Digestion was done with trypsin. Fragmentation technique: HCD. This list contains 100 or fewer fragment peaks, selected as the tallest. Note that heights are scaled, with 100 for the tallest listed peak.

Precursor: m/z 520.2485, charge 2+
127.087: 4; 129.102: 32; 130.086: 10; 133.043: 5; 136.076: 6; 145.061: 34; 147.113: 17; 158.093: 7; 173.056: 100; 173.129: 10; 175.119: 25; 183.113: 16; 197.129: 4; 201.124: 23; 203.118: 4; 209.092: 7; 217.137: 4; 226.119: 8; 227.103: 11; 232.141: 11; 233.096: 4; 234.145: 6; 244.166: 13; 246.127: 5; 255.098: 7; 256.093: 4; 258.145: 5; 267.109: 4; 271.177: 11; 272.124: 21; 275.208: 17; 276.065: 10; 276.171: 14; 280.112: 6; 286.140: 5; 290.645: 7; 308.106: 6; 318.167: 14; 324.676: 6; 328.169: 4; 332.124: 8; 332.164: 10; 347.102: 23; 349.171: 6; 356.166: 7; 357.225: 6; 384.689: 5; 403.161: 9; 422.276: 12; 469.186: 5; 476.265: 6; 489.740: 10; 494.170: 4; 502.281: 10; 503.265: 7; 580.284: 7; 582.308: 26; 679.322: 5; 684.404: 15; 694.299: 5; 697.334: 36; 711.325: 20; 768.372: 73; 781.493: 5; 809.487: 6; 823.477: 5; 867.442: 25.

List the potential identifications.
(carb)-EVADC(cam)FKK (99%)

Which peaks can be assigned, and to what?
129.102 = y1-H2O | 130.086 = y1-NH3 | 133.043 = C(cam) immonium | 145.061 = a1 | 147.113 = y1 | 173.056 = b1 | 272.124 = b2 | 275.208 = y2 | 276.065 = internal DC(cam) | 276.171 = internal FK | 280.112 = internal C(cam)F-CO | 286.140 = internal VAD | 308.106 = internal C(cam)F | 347.102 = internal ADC(cam) | 349.171 = y5²⁺ | 384.689 = y6²⁺ | 422.276 = y3 | 494.170 = internal ADC(cam)F | 582.308 = y4 | 679.322 = y5-H2O | 697.334 = y5 | 768.372 = y6 | 867.442 = y7

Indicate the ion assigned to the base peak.
The peak at m/z 173.056 comes from b1, that is, the first residue (E), charge 1+.

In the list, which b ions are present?
b1 and b2.

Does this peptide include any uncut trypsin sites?
Yes, 1; the enzyme did not cut after K7.

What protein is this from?
E3 SUMO-protein ligase RanBP2 (RANBP2, P49792), residues 3028 to 3035.